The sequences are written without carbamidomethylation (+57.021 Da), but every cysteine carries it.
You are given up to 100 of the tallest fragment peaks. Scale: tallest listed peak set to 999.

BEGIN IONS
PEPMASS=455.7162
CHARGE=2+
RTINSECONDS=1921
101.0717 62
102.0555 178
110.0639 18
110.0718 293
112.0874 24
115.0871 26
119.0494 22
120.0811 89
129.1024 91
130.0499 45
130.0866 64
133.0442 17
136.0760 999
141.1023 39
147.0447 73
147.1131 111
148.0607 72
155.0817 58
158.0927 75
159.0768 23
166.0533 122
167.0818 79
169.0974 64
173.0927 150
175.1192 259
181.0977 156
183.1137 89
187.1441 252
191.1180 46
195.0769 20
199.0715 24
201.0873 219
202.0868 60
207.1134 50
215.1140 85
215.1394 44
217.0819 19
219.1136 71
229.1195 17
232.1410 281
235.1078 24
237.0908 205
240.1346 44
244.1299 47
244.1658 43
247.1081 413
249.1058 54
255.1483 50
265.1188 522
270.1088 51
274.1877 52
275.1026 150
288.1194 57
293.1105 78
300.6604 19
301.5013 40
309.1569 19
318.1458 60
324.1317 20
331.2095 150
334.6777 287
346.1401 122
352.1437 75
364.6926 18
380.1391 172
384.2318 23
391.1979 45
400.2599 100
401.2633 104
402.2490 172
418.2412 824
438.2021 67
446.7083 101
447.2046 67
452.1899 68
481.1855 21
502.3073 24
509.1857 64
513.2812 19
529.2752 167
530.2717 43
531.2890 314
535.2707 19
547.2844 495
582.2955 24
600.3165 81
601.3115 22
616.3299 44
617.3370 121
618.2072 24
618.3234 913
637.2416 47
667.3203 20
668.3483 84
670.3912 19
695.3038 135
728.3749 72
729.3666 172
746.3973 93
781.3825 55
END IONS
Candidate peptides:
1. EYAESVGR (99%)
Modifications: none
Precursor mass error: -1.5 ppm
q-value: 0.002
From protein: Nuclear receptor coactivator 5 (NCOA5, A0A8V0YKC6)
Protein's organism: Gallus gallus
Observed mass: 909.418 Da
Residues whose order the peaks leave open: none
Assignments: {"Y immonium": 136.0760, "y6": 618.3234, "y4": 418.2412, "a2": 265.1188, "y5": 547.2844, "y2": 232.1410, "y1": 175.1192, "int(AE)": 201.0873, "a1": 102.0555, "y5-H2O": 529.2752, "int(AE-CO)": 173.0927, "y3": 331.2095, "b2-H2O": 275.1026, "b3-H2O": 346.1401, "precursor-H2O^2": 446.7083, "y2-NH3": 215.1140, "y6-H2O": 600.3165, "b2": 293.1105, "y1-NH3": 158.0927, "precursor-NH3^2": 447.2046, "int(AES)": 288.1194, "y7": 781.3825, "int(AES-H2O)": 270.1088, "int(YA-CO)": 207.1134, "int(SVG)": 244.1299, "y7^2": 391.1979, "R-NH3 immonium": 112.0874, "int(ES-H2O)": 199.0715, "int(YA)": 235.1078, "y6-H2O^2": 300.6604, "int(ES)": 217.0819}

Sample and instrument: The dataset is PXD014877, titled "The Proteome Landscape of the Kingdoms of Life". Conditions of this sample: organism: Gallus gallus; fraction: high-pH fraction 7. Proteins were proteolysed with trypsin. For these measurements the instrument was Q Exactive and fragmentation was done by HCD.